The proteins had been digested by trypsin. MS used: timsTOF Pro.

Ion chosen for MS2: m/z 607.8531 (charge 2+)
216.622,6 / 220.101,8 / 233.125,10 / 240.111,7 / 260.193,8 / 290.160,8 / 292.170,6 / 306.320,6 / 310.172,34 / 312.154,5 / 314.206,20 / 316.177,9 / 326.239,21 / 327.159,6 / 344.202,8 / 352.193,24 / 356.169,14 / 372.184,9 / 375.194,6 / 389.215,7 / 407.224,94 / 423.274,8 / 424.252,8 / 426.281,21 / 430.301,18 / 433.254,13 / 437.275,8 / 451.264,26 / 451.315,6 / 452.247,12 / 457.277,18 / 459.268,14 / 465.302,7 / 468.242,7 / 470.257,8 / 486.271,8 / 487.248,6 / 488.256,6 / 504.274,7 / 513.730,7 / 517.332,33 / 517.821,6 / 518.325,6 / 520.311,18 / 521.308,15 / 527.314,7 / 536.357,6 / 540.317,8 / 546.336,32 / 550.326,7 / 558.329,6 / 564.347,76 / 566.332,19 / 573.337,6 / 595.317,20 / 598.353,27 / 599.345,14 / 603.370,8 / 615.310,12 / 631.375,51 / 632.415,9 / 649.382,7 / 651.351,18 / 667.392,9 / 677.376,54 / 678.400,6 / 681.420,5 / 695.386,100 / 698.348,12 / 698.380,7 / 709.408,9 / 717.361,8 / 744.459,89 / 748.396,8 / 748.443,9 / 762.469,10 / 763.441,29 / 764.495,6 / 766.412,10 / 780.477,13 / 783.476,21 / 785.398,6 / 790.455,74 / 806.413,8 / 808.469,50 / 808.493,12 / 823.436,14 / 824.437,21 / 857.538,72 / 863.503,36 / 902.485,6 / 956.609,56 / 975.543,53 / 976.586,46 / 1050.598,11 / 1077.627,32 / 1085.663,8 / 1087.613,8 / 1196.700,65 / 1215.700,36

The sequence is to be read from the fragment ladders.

The neutral mass of the precursor (m/z 607.8531, 2+) is 1213.692 Da.

y ladder as read from the C-terminus, with water plus a proton (19.018) as the base:
y2 310.172: +291.154 = a gap that fits K + Y (order open)
y3 407.224: +97.052 = P
y4 520.311: +113.087 = L/I
y5 651.351: +131.040 = M
y7 863.503: +212.152 = a gap that fits L/I + V (order open)
y8 976.586: +113.083 = L/I
y9 1077.627: +101.041 = T
Subtracting the last y ion from MH+: 137.07 = H

Take a proton (1.007) as the start and read the b series from the N-terminus:
b(n) 352.193: +351.186 = residues not identified by this step
b(n) 451.264: +99.071 = V
b(n) 564.347: +113.083 = L/I
b(n) 695.386: +131.039 = M
b(n) 808.469: +113.083 = L/I
MH+ minus water minus the last b ion: 388.22 = residues not identified by this step

Together the steps give HTLVLMLP<gap 291.154>, with each open stretch written as its mass. Each L may be isoleucine.

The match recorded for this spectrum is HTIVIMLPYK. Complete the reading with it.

Gap 291.154 -> YK (291.158)
Whole peptide: calculated 1213.689 Da, measured 1213.692.

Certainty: 99%
Assignments:
- y2, 310.172
- internal TIV, 314.206
- internal IVI, 326.239
- b3, 352.193
- y3-18, 389.215
- y3, 407.224
- b4-18, 433.254
- b4, 451.264
- y4, 520.311
- b5-18, 546.336
- b5, 564.347
- precursor-17^2, 599.345
- y5, 651.351
- a6, 667.392
- b6-18, 677.376
- b6, 695.386
- a7, 780.477
- b7-18, 790.455
- b7, 808.469
- y7, 863.503
- y8, 976.586
- y9, 1077.627
Probably co-isolated: QEVILNSGILK (2+, m/z 607.36): y2 260.193, y4 430.301, b4 470.257, y5 517.332, y6 631.375, y7 744.459, y8 857.538, y9 956.609